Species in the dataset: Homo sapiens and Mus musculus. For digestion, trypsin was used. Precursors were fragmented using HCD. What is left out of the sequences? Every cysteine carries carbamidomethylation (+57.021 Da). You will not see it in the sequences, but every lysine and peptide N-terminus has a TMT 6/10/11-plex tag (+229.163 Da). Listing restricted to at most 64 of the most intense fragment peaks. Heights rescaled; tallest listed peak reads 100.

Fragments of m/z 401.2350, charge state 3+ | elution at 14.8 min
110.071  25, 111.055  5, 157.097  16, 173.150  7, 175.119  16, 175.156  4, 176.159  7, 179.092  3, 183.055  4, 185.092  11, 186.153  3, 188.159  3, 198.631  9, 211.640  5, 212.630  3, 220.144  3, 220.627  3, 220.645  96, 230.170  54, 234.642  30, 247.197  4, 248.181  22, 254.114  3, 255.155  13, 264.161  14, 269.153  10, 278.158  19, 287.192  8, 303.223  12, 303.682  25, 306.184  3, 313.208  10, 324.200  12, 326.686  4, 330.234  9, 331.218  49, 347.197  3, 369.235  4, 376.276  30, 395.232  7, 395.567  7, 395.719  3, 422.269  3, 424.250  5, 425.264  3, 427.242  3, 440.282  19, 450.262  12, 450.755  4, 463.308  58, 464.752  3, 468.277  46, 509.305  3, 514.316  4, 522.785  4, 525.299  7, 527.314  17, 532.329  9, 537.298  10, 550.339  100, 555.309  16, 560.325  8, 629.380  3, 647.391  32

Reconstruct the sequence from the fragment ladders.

For the precursor at m/z 401.2350 in charge state 3+, the neutral mass is 1200.683 Da.

In the y series, reading runs from the C-terminus and begins at water plus a proton (19.018):
y1 376.276: +357.258 = K(+229.16)
y2 463.308: +87.032 = S
y3 550.339: +87.031 = S
y4 647.391: +97.052 = P
From the last y ion up to MH+: 554.30 = residues not identified by this step

From a start of one proton (1.007), the b ions read from the N-terminal end:
b1 331.218: +330.211 = T with the terminal +229.16
b2 468.277: +137.059 = H
b3 555.309: +87.032 = S

Spectrum assigned to THSPSSK (calc. 1200.687 Da).

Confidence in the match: 0.99
Matched peaks: 110.07 imm(H), 157.10 int(SP-CO), 185.09 int(SP), 230.17 intact tag, 234.64 b2++, 269.15 b3-H2O++, 278.16 b3++, 303.22 a1, 324.20 y4++, 326.69 b4++, 331.22 b1, 376.28 y1, 395.23 parent-H2O+++, 395.57 parent-H2O+++ M+1, 427.24 y6-H2O++, 440.28 a2, 450.26 b2-H2O, 463.31 y2, 468.28 b2, 527.31 a3, 532.33 y3-H2O, 537.30 b3-H2O, 550.34 y3, 555.31 b3, 629.38 y4-H2O, 647.39 y4